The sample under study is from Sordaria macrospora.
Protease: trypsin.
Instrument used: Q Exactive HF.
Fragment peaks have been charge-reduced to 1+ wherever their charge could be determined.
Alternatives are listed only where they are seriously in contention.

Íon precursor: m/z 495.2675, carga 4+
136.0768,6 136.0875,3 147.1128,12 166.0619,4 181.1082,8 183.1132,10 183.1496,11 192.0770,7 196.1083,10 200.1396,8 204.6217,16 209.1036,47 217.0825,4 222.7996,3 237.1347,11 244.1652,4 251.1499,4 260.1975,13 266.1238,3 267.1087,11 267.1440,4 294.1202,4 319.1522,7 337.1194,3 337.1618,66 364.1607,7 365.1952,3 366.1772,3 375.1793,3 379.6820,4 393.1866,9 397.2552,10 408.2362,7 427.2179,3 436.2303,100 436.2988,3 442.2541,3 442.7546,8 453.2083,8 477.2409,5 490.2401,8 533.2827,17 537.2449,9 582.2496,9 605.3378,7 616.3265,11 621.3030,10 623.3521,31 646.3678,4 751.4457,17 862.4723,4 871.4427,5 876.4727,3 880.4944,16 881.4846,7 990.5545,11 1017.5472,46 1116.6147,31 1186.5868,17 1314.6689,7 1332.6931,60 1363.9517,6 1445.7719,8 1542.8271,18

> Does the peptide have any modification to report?
No, there is none to report.

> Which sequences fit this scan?
AHQVPITDVHEKPEHLK
Match confidence: 0.99

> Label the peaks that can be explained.
- y1, 147.1128
- y2, 260.1975
- y3, 397.2552
- y5, 623.3521
- y6, 751.4457
- y7, 880.4944
- y8, 1017.5472
- y9, 1116.6147
- y10 2+, 616.3265
- y11, 1332.6931
- y12, 1445.7719
- y13, 1542.8271
- b2, 209.1036
- b3, 337.1618
- b4, 436.2303
- b5, 533.2827
- b5 2+, 267.1440
- b6, 646.3678
- y5-H2O, 605.3378
- y7-H2O, 862.4723
- y11-H2O, 1314.6689
- y15-H2O 2+, 876.4727
- b3-H2O, 319.1522
- a2, 181.1082
- a4, 408.2362
- TD internal, 217.0825
- VH internal, 237.1347
- HL internal, 251.1499
- HQ internal, 266.1238
- HE internal, 267.1087
- PEH internal, 364.1607
- HQV internal, 365.1952
- VHE internal, 366.1772
- PITD internal, 427.2179
- TDVH internal, 453.2083

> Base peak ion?
The annotation at m/z 436.2303 is b4, which stands for the first 4 residues (AHQV), charge 1+.

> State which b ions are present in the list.
b2, b3, b4, b5 and b6.

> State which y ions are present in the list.
y1, y2, y3, y5, y6, y7, y8, y9, y10, y11, y12 and y13.